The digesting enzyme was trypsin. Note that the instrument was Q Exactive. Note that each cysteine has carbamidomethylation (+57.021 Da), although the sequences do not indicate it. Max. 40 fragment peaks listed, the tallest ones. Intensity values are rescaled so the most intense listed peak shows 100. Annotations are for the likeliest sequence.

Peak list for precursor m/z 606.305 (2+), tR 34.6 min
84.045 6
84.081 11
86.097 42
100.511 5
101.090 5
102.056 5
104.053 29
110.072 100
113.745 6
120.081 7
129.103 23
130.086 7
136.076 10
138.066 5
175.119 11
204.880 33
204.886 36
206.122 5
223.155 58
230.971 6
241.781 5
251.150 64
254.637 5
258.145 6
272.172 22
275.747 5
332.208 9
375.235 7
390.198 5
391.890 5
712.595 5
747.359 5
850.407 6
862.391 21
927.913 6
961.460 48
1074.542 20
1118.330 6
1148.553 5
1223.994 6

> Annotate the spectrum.
| m/z | ion |
|---|---|
| 110.072 | Imm-H |
| 251.150 | b2 |
| 223.155 | a2 |
| 961.460 | y8 |
| 86.097 | Imm-L/I |
| 862.391 | y7 |
| 1074.542 | y9 |
| 175.119 | y1 |
| 332.208 | b3-H2O |
| 375.235 | y3 |
| 84.045 | Imm-E-H2O |
| 747.359 | y6 |
| 102.056 | Imm-E |

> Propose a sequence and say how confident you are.
HLVDENESLR
Posterior probability: 0.99

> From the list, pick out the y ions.
y1, y3, y6, y7, y8 and y9.